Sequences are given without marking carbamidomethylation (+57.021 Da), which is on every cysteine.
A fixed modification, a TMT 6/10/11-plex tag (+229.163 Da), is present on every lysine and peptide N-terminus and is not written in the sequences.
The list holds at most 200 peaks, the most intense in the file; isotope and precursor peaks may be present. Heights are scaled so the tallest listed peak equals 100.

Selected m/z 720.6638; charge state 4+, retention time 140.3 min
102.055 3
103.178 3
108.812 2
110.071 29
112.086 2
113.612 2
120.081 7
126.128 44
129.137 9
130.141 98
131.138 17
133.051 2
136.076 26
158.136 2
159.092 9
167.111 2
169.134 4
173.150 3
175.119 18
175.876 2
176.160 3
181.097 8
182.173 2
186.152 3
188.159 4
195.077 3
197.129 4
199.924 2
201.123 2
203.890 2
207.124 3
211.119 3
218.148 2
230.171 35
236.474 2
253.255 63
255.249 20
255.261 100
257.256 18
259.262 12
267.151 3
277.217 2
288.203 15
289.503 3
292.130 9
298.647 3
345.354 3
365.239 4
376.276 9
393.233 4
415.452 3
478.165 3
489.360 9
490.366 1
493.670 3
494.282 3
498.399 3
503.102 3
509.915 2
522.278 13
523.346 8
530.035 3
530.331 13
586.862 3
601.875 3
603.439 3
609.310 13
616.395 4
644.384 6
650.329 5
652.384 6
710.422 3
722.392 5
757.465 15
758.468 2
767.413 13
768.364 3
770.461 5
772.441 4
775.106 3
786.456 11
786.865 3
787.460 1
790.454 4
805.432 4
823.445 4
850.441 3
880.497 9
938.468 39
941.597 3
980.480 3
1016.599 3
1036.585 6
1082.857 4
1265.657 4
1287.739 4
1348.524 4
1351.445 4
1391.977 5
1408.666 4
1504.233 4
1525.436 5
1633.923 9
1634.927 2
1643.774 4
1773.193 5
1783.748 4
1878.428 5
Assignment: YESLTDPSKLDLGKDLEIR
Estimated confidence: confident
Molecular formula: C120[13C]12H218N27[15N]3O40 | Monoisotopic mass: 2878.6260 Da | Precursor mass error: +0.0 ppm | Matched intensity: 41% | Residues whose order the peaks leave open: P7-L10, L12-D15, L16-E17
Fragment annotation: Imm-E (102.055), Imm-R-NH3 (112.086), reporter (126.128), reporter (129.137), reporter (130.141), reporter (131.138), Imm-Y (136.076), y1 (175.119), whole tag (230.171), y2 (288.203), a1 (365.239), b1 (393.233), a2 (494.282), b2 (522.278), y4 (530.331), y8²⁺ (586.862), b3 (609.310), y9²⁺ (644.384), b4 (722.392), int PSKLD (770.461), b5-H2O (805.432), b5 (823.445), b6 (938.468), y9 (1287.739)

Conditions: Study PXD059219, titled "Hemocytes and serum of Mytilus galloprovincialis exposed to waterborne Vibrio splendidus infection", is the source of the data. The origin of the sample is Mytilus galloprovincialis. Experimental condition: run type: fraction series; material: hemocytes; tmt mix: 5 control and 5 Vibrio splendidus infected pools; fraction: high pH fraction 6. Protein cleavage by trypsin. Acquisition was done on LTQ Orbitrap Elite.